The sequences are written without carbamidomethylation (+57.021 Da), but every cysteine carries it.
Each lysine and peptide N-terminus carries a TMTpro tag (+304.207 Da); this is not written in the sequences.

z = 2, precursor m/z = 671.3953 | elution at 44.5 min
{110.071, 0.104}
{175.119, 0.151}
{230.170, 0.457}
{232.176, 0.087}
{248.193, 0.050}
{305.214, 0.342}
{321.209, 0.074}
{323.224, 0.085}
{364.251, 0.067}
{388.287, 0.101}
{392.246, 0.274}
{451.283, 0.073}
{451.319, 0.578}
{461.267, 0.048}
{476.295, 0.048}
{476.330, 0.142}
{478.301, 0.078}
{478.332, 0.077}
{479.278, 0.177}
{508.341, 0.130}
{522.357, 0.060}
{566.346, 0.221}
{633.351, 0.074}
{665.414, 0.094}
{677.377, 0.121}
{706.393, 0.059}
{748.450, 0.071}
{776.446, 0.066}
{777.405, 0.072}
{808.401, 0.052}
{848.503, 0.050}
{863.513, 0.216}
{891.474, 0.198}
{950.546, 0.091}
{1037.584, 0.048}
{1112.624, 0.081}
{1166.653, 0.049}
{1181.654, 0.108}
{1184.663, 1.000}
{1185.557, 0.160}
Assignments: cleaved tag 305.214, a1 364.251, b1 392.246, a2 451.283, y1 451.319, b2-H2O 461.267, b2 479.278, y2 566.346, y3 665.414, b4 677.377, y4-H2O 748.450, b5 776.446, y5 863.513, b6 891.474, y6 950.546
Matches:
#1 SSPTVDK (prob. 98%)
Calculated monoisotopic mass: 1340.7797 Da | Error: -2.7 ppm | Share of listed intensity explained: 44% | Source protein: Chloride channel CLIC-like protein 1 (Clcc1, Q99LI2)

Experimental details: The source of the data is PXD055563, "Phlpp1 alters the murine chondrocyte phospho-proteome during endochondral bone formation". The origin of the sample is Mus musculus. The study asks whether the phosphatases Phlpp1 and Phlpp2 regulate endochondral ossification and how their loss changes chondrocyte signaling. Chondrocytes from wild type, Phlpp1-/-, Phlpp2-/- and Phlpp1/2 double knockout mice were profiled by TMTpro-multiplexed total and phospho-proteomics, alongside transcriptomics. Digest: trypsin. Instrument for these spectra: Orbitrap Fusion Lumos.